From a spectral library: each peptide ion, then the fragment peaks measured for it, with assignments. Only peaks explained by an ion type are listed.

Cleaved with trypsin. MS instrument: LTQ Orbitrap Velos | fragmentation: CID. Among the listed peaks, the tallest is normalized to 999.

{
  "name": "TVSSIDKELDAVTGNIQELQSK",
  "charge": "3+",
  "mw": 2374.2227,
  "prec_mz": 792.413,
  "MZ": [362.202,475.285,559.293,580.294,604.327,629.827,671.347,680.351,699.857,708.863,732.385,765.882,822.425,878.452,886.454,950.978,959.515,999.506,1007.520,1016.534,1071.547,1088.055,1100.556,1115.051,1117.583,1159.574,1258.645],
  "i": [314,320,413,301,450,697,219,875,317,171,925,176,999,170,330,363,289,309,523,577,783,176,164,174,556,199,268],
  "label": ["y3","y4","y10^2","b11^2","y5","b12^2","b13-18^2","b13^2","b14-18^2","b14^2","y6","b15^2","b16^2","y16-17^2","b17^2","b18^2","y8","y9-17","b19^2","y9","b20^2","y20^2","y10-17","b21^2","y10","b11","b12"]
}
Posterior probability: 99%

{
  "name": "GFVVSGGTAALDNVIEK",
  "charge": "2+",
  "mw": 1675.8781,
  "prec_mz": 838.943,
  "MZ": [304.165,389.238,403.232,490.266,602.349,687.358,705.353,717.377,758.381,776.389,901.492,942.502,960.511,972.536,1073.583,1075.539,1130.603,1187.624,1256.655,1274.653,1288.654,1401.731,1530.787],
  "i": [151,300,172,201,604,402,137,645,411,397,999,139,385,534,173,146,229,452,175,498,265,250,173],
  "label": ["b3","y3","b4","b5","y5","y14^2","b8","y6","b9-18","b9","y8","b11-18","b11","y9","y10","b12","y11","y12","y13-18","y13","b14","b15","b16"]
}
Posterior probability: 99%

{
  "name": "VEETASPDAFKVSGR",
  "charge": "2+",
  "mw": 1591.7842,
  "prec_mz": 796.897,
  "MZ": [319.171,358.160,418.240,459.207,488.765,512.232,530.243,532.281,546.333,567.798,599.265,609.316,617.276,618.323,673.837,682.842,693.401,738.362,747.363,764.439,829.356,879.466,976.519,1045.541,1063.552,1134.589,1235.635,1274.622,1364.671],
  "i": [108,38,111,36,45,56,78,76,121,56,128,65,75,271,202,516,78,43,91,292,38,39,999,34,596,183,70,91,44],
  "label": ["y3","b3","y4","b4","y9^2","b5-18","b5","y10^2","y5","y11^2","b6-18","y12-18^2","b6","y12^2","y13-18^2","y13^2","y6","y14-18^2","y14^2","y7","b8","y8","y9","y10-18","y10","y11","y12","b12","y13"]
}
Posterior probability: 99%